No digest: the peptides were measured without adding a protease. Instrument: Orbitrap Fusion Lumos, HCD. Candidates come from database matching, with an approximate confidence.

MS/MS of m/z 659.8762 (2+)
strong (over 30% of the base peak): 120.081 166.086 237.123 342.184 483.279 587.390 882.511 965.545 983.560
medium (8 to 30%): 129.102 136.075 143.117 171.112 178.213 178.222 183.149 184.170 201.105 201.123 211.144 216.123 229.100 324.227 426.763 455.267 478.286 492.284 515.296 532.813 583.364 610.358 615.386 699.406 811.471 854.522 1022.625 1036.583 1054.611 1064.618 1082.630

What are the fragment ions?
y1 at 166.086, y2 at 237.123, b2 at 229.100, b3 at 342.184, b4 at 455.267, b5 at 583.364, b7 at 811.471, b8 at 882.511, b9 at 983.560, b9(2+) at 492.284, b10 at 1082.630, b9-H2O at 965.545, b9-H2O(2+) at 483.279, b10-H2O at 1064.618, b10-H2O(2+) at 532.813, a2 at 201.105, a8 at 854.522, int(VA-CO) at 143.117, int(VA) at 171.112, int(PI-CO) at 183.149, int(TV) at 201.123, int(PI) at 211.144, int(PIL) at 324.227, F immonium at 120.081

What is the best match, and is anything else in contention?
MPILKDLATVAF
Match probability: 0.99

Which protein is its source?
C-terminal-binding protein 2 (CTBP2, P56545), residues 48 to 59.

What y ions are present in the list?
y1 and y2.

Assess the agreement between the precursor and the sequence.
Using the theoretical m/z of 659.8756, one obtains an error of +0.9 ppm.

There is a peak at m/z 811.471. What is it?
m/z 811.471 is assigned as b7, that is, the first 7 residues (MPILKDL), charge 1+.